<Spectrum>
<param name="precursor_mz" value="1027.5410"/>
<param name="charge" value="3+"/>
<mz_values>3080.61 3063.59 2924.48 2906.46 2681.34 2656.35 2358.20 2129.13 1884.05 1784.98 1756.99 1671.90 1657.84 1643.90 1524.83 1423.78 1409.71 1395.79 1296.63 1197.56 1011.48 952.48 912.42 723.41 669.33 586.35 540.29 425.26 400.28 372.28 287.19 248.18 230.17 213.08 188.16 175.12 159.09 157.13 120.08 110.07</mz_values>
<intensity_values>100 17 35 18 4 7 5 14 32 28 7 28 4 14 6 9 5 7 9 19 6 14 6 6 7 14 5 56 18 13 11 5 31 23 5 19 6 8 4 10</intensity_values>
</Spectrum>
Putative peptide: (tmt)-GIWHNDNK(tmt)TFLVWVNEEDHLR
Estimated confidence: very strong
Modifications: a TMT 6/10/11-plex tag on the N-terminus and a TMT 6/10/11-plex tag on K8
Monoisotopic mass: 3079.6034 Da
Error: -0.7 ppm
Intensity explained: 82%
Protein: Creatine kinase B-type (CKB, P12277)
Location: 216-236
Measured neutral mass: 3079.601 Da
Labelled peaks: 175.12 -> y_1, 425.26 -> y_3, 540.29 -> y_4, 669.33 -> y_5, 912.42 -> y_7, 1011.48 -> y_8, 1197.56 -> y_9, 1296.63 -> y_10, 1409.71 -> y_11, 1657.84 -> y_13, 2129.13 -> y_15, 2358.20 -> y_17, 2681.34 -> y_19, 287.19 -> b_1, 400.28 -> b_2, 586.35 -> b_3, 723.41 -> b_4, 952.48 -> b_6, 1423.78 -> b_8, 1524.83 -> b_9, 1671.90 -> b_10, 1784.98 -> b_11, 1884.05 -> b_12, 2656.35 -> b_18, 372.28 -> a_2, 1395.79 -> a_8, 1643.90 -> a_10, 1756.99 -> a_11, 3080.61 -> precursor, 110.07 -> H immonium, 120.08 -> F immonium, 159.09 -> W immonium, 230.17 -> cleaved tag

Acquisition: Taxonomy: Homo sapiens. Experimental condition: material: esophageal biopsy; multiplexed: Barrett's esophagus, paired adjacent normal and non-Barrett's control biopsies. The protein sample was treated with trypsin for digestion. Source instrument: Q Exactive HF-X. Multiply charged fragments may be listed at their singly charged m/z, since the data were charge-deconvoluted.